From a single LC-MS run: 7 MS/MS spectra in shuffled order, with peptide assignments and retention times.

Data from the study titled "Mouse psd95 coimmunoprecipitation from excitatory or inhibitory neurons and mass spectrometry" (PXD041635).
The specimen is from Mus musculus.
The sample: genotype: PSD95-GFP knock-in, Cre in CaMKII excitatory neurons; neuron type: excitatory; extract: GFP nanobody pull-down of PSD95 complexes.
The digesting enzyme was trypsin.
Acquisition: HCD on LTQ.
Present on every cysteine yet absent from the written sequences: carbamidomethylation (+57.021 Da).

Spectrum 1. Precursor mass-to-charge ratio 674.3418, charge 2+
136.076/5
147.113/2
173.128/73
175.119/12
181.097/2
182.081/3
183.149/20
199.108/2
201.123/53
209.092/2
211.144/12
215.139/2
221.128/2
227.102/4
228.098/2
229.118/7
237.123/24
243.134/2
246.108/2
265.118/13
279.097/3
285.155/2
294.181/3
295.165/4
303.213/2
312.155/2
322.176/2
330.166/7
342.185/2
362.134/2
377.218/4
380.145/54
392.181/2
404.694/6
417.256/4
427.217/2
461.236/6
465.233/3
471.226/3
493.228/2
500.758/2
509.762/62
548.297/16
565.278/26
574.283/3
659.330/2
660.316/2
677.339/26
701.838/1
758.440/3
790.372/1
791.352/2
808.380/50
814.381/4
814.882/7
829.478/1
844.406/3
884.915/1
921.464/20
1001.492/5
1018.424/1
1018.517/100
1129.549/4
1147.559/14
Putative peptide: SLEPLMEMNKR, probability 0.99
Fragment matches:
173.128 a2+
175.119 y1+
183.149 PL-CO internal
199.108 EP-CO internal
201.123 b2+
209.092 EP-H2O internal
211.144 PL internal
215.139 LE-CO internal
227.102 EP internal
243.134 LE internal
303.213 y2+
312.155 b3-H2O+
330.166 b3+
342.185 PLM internal
404.694 y6++
417.256 y3+
427.217 b4+
461.236 y7++
471.226 EPLM internal
500.758 y8-H2O++
509.762 y8++
548.297 y4+
565.278 y9-H2O++
574.283 y9++
659.330 y5-H2O+
660.316 y5-NH3+
677.339 y5+
790.372 y6-H2O+
791.352 y6-NH3+
808.380 y6+
921.464 y7+
1001.492 y8-NH3+
1018.517 y8+
1129.549 y9-H2O+
1147.559 y9+
RT: 41.2 min

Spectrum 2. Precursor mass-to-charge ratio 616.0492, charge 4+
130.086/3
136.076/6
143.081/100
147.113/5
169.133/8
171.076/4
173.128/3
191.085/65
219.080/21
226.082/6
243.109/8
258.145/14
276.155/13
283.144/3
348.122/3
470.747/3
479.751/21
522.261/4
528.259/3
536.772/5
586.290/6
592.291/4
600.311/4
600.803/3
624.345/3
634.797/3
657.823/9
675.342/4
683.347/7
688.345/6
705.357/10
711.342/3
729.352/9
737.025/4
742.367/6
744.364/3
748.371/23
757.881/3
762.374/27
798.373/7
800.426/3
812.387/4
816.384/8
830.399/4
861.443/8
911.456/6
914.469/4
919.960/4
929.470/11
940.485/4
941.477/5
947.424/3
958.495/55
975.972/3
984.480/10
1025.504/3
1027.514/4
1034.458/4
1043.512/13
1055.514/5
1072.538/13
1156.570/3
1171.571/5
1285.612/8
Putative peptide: SMESLRQDSLNQNPVSQRDEK, probability 0.99
Fragment matches:
130.086 y1-NH3+
147.113 y1+
191.085 a2+
219.080 b2+
243.109 NQ internal
258.145 y2-H2O+
276.155 y2+
348.122 b3+
470.747 y8-H2O++
479.751 y8++
528.259 y9-NH3++
536.772 y9++
592.291 y10-NH3++
600.803 y10++
657.823 y11++
675.342 y5+
683.347 PVSQRD internal
705.357 y18+++
729.352 b19+++
744.364 y6-H2O+
748.371 y19+++
757.881 y13++
762.374 y6+
861.443 y7+
940.485 y8-H2O+
941.477 y8-NH3+
947.424 b8+
958.495 y8+
1034.458 b9+
1055.514 y9-NH3+
1072.538 y9+
RT: 28.3 min

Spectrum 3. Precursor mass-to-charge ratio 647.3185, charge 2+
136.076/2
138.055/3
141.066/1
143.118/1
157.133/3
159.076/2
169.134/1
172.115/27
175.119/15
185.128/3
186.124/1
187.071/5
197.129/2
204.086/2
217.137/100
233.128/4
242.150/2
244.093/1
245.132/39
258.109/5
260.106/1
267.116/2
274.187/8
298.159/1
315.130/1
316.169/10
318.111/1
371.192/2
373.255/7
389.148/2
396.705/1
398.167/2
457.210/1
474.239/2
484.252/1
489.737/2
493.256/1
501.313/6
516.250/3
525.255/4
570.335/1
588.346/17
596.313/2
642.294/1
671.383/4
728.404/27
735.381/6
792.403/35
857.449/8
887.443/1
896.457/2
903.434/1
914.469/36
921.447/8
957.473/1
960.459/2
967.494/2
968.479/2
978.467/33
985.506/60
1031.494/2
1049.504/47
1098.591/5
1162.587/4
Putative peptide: MLAGEGM[Oxidation]SQVVR, probability 0.99
Fragment matches:
157.133 LA-CO internal
159.076 GE-CO internal
175.119 y1+
185.128 LA internal
187.071 GE internal
217.137 a2+
242.150 LAG internal
244.093 GEG internal
245.132 b2+
258.109 AGE internal
274.187 y2+
298.159 b3-H2O+
315.130 AGEG internal
316.169 b3+
371.192 LAGE internal
373.255 y3+
396.705 y7++
489.737 y9++
493.256 y10-CH4SO++
501.313 y4+
516.250 y10-H2O++
525.255 y10++
570.335 y5-H2O+
588.346 y5+
642.294 b7-CH4SO+
671.383 y6-CH4SO+
728.404 y7-CH4SO+
735.381 y6+
792.403 y7+
857.449 y8-CH4SO+
903.434 y8-H2O+
914.469 y9-CH4SO+
921.447 y8+
960.459 y9-H2O+
978.467 y9+
985.506 y10-CH4SO+
1031.494 y10-H2O+
1049.504 y10+
1098.591 y11-CH4SO+
1162.587 y11+
RT: 21.4 min

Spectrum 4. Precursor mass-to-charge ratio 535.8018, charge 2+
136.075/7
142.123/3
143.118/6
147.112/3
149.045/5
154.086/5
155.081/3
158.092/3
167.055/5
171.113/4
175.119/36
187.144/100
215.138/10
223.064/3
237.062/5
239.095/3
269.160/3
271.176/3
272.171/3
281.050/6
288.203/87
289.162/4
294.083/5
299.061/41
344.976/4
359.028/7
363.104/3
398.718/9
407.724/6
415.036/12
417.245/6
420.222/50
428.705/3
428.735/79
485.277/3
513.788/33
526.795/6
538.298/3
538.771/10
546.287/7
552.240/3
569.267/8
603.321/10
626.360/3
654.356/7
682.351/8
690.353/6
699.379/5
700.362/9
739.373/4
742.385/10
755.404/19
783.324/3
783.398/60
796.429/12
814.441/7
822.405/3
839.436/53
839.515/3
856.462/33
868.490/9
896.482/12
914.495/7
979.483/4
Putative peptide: TIPGREELR, probability 0.99
Fragment matches:
155.081 PG internal
158.092 y1-NH3+
175.119 y1+
187.144 a2+
215.138 b2+
271.176 y2-NH3+
288.203 y2+
417.245 y3+
420.222 y7-NH3++
428.735 y7++
485.277 y8++
526.795 precursor-H2O++
546.287 y4+
569.267 PGREE internal
626.360 a6+
654.356 b6+
682.351 PGREEL internal
742.385 y6-NH3+
755.404 a7+
783.398 b7+
839.436 y7-NH3+
856.462 y7+
868.490 a8+
896.482 b8+
RT: 15.7 min

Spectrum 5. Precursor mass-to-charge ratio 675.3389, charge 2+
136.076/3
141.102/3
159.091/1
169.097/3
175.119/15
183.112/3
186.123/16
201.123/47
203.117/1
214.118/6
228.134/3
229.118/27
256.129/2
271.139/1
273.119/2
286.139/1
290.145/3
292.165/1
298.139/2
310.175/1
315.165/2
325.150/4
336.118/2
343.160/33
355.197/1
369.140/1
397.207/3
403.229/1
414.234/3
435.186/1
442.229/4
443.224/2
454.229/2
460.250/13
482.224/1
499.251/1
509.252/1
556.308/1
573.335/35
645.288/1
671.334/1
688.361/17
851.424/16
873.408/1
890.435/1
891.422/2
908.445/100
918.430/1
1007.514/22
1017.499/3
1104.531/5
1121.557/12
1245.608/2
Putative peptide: DLNVGYDIGLDR, probability 0.99
Fragment matches:
136.076 imm. Y
175.119 y1+
186.123 NV-CO internal
201.123 a2+
214.118 NV internal
228.134 LN internal
229.118 b2+
271.139 NVG internal
273.119 y2-NH3+
286.139 DIG internal
290.145 y2+
315.165 a3+
325.150 b3-H2O+
336.118 GYD internal
343.160 b3+
403.229 y3+
414.234 a4+
435.186 VGYD internal
442.229 b4+
443.224 y4-NH3+
460.250 y4+
482.224 b5-NH3+
499.251 b5+
556.308 y5-NH3+
573.335 y5+
645.288 b6-NH3+
671.334 y6-NH3+
688.361 y6+
851.424 y7+
891.422 y8-NH3+
908.445 y8+
1007.514 y9+
1104.531 y10-NH3+
1121.557 y10+
RT: 61.7 min

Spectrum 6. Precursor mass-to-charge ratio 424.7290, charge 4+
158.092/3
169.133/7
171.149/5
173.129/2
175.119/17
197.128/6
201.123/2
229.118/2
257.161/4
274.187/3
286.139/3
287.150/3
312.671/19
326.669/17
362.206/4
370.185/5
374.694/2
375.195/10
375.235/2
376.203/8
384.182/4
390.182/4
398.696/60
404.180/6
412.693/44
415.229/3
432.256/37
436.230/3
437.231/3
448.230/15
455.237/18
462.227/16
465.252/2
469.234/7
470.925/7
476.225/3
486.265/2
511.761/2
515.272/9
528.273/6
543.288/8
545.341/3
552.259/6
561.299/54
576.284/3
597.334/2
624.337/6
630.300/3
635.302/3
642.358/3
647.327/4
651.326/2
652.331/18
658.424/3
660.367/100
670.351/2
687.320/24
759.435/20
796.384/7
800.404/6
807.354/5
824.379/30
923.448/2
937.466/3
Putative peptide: IGDFRPNHVVEGTVR, probability 0.99
Fragment matches:
158.092 y1-NH3+
173.129 TV-CO internal
175.119 y1+
201.123 TV internal
229.118 VE internal
257.161 y2-NH3+
274.187 y2+
286.139 b3+
375.235 y3+
415.229 y4-NH3+
432.256 y4+
448.230 PNHV internal
469.234 b8++
470.925 y12+++
476.225 GDFR internal
515.272 FRPN internal
528.273 y14+++
543.288 y5-H2O+
561.299 y5+
642.358 y6-H2O+
652.331 b12-H2O++
660.367 y6+
759.435 y7+
800.404 b7+
937.466 b8+
RT: 29.5 min

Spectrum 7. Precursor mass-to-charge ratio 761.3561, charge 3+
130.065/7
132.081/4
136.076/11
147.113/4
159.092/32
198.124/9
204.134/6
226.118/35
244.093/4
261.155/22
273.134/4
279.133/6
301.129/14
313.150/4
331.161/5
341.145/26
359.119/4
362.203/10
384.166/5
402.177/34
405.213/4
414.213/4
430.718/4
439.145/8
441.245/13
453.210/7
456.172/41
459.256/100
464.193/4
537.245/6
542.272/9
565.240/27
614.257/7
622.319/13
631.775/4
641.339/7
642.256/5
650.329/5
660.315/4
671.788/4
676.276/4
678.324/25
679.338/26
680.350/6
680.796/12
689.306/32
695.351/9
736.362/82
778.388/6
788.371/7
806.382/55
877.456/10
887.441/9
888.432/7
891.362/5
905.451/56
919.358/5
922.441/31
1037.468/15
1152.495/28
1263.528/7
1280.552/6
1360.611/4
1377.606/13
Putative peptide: TYHYLQVPQDDWGGYPTGGK, probability 0.99
Fragment matches:
136.076 imm. Y
147.113 y1+
159.092 imm. W
198.124 PQ-CO internal
204.134 y2+
226.118 PQ internal
244.093 QD internal
261.155 y3+
273.134 YH-CO internal
301.129 YH internal
313.150 PTGG internal
341.145 PQD internal
359.119 QDD internal
362.203 y4+
384.166 b3-H2O+
402.177 b3+
405.213 YLQ internal
414.213 HYL internal
441.245 y5-H2O+
453.210 y9-NH3++
456.172 PQDD internal
459.256 y5+
464.193 YHY internal
537.245 a4+
542.272 HYLQ internal
565.240 b4+
622.319 y6+
631.775 y12-H2O++
642.256 PQDDW internal
650.329 a5+
660.315 b5-H2O+
678.324 b5+
679.338 y7+
680.796 y13-NH3++
689.306 y13++
736.362 y8+
778.388 a6+
788.371 b6-H2O+
806.382 b6+
877.456 a7+
887.441 b7-H2O+
888.432 b7-NH3+
905.451 b7+
922.441 y9+
1037.468 y10+
1152.495 y11+
1263.528 y12-NH3+
1280.552 y12+
1360.611 b11+
1377.606 y13+
RT: 59.1 min